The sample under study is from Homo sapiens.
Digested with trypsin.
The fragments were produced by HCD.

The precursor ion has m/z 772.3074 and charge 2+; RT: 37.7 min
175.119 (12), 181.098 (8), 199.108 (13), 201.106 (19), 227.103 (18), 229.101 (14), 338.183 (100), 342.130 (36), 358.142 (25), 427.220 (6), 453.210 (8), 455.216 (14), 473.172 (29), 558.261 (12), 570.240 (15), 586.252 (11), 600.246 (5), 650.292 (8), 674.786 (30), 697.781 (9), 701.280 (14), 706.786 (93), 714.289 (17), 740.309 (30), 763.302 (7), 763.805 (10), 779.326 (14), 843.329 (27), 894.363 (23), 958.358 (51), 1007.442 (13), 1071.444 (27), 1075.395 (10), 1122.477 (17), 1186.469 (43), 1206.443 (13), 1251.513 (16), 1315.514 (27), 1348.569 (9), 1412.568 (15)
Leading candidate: MPEDLDENM[+15.9949]DYR
Estimated confidence: 99%
Mods: oxidation on M9
Calculated monoisotopic mass: 1542.5967 Da
Precursor neutral mass: 1542.600 Da
Order taken from the database: none
Assignments:
175.12	y1
338.18	y2
453.21	y3
600.25	y4
714.29	y5
843.33	y6
958.36	y7
1071.44	y8
1186.47	y9
1315.51	y10
1412.57	y11
706.79	y11++
229.10	b2
358.14	b3
473.17	b4
586.25	b5
701.28	b6
650.29	y5-CH4SO
894.36	y7-CH4SO
1007.44	y8-CH4SO
1122.48	y9-CH4SO
1251.51	y10-CH4SO
1348.57	y11-CH4SO
674.79	y11-CH4SO++
697.78	y11-H2O++
201.11	a2
558.26	a5
740.31	prec-CH4SO++
763.30	prec-H2O++
199.11	int. PE-CO
227.10	int. PE
342.13	int. PED
455.22	int. PEDL
570.24	int. PEDLD
763.81	prec-H2O++ isotope